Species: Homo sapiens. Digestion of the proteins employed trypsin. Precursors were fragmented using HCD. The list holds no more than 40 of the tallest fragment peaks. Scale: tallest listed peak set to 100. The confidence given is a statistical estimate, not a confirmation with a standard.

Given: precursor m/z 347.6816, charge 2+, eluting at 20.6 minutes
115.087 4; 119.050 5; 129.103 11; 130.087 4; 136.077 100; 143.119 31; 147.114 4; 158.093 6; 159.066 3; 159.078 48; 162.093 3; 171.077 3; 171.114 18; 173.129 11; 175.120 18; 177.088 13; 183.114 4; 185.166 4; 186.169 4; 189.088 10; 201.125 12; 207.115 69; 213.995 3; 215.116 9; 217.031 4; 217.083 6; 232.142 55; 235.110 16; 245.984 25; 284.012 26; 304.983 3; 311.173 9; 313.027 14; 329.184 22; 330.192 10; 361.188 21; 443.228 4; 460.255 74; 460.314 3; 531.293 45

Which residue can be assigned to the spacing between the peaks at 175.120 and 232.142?
Delta = 57.022; match: glycine (G) (residue mass 57.021).

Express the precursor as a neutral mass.
By the relation M = (m/z − 1.00728) × 2, M is 693.349 Da.

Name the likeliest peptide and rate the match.
YAVEGR
Assignment confidence: secure, 99%

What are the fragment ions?
  175.120 y1 +R
  232.142 y2 +G
  361.188 y3 +E
  460.255 y4 +V
  531.293 y5 +A
  235.110 b2 +YA
  158.093 y1-NH3
  215.116 y2-NH3
  443.228 y4-NH3
  207.115 a2
  143.119 int AV-CO
  171.114 int AV
  136.077 imm(Y)